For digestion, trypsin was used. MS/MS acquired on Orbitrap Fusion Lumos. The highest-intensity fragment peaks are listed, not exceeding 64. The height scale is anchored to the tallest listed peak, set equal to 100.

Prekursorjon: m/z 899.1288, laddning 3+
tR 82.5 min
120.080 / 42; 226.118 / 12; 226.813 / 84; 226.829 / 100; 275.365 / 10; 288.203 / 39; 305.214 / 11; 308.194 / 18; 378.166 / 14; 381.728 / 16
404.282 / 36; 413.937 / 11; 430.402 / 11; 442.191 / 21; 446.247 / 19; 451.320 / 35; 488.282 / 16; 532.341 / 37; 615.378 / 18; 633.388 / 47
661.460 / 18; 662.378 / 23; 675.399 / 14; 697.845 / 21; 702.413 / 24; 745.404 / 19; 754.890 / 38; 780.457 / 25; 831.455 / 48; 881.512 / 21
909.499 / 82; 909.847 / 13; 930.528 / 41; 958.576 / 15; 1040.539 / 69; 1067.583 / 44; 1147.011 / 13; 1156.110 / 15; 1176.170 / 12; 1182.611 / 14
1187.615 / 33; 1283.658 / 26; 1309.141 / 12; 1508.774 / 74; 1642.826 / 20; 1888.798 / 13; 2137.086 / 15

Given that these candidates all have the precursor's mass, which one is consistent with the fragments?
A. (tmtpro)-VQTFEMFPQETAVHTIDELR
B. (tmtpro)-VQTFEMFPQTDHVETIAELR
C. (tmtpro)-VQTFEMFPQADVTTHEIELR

The answer is B, (tmtpro)-VQTFEMFPQTDHVETIAELR.

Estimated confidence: 99%
Annotation:
288.203 → y2
488.282 → y4
702.413 → y6
831.455 → y7
930.528 → y8
1067.583 → y9
1182.611 → y10
1283.658 → y11
1508.774 → y13
754.890 → y13(2+)
404.282 → b1
532.341 → b2
633.388 → b3
780.457 → b4
909.499 → b5
1040.539 → b6
1187.615 → b7
697.845 → y12-NH3(2+)
615.378 → b3-H2O
226.118 → internal PQ
378.166 → internal TFE
442.191 → internal PQTD
120.080 → imm(F)
305.214 → cleaved tag